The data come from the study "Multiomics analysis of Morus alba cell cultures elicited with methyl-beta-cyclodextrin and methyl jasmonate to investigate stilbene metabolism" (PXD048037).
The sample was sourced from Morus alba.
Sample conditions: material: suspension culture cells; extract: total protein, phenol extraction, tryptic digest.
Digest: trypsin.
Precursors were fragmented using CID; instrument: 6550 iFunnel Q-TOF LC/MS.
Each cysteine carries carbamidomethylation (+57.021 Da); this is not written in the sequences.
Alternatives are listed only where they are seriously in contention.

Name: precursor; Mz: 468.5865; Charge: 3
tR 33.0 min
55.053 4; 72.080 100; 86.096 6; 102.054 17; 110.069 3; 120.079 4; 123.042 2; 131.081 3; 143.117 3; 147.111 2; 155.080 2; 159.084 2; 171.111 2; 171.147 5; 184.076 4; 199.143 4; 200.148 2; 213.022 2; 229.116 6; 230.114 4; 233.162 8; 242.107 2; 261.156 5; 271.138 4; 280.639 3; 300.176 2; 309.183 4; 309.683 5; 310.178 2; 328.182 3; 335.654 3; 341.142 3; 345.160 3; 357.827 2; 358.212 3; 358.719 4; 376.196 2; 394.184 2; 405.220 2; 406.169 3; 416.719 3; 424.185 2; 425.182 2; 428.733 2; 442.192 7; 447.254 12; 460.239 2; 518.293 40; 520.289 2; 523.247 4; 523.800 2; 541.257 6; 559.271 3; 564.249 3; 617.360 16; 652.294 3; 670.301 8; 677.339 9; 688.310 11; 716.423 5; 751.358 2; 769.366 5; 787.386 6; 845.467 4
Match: EAGTTVEVVAAQTK
Posterior probability: 0.90
Mods: none | Elemental formula: C59H102N16O23 | Calculated mass: 1402.7304 Da | Error: +5.2 ppm | Matched intensity: 71% | Cleavages seen: 6 of 13 | Source protein: Triosephosphate isomerase, cytosolic (L484_010743, W9S728) | Residues: 136-149 | Precursor neutral mass: 1402.738 Da | Order not fixed by the main ion series: E1-V6, A11-T13
Assignments: imm. V (72.080); a1 (102.054); int(VA-28) (143.117); y1 (147.111); int(VA) (171.111); int(VV-28) (171.147); int(VV) (199.143); int(VE) (229.116); a3 (230.114); int(AAQ) (271.138); y6-18^2+ (300.176); y6^2+ (309.183); b4-18 (341.142); y3-18 (358.212); y7^2+ (358.719); b5-18 (442.192); y4 (447.254); y5 (518.293); b6-18 (541.257); b6 (559.271); y6 (617.360); b7-18 (670.301); b7 (688.310); y7 (716.423); b8-18 (769.366); b8 (787.386); y8 (845.467)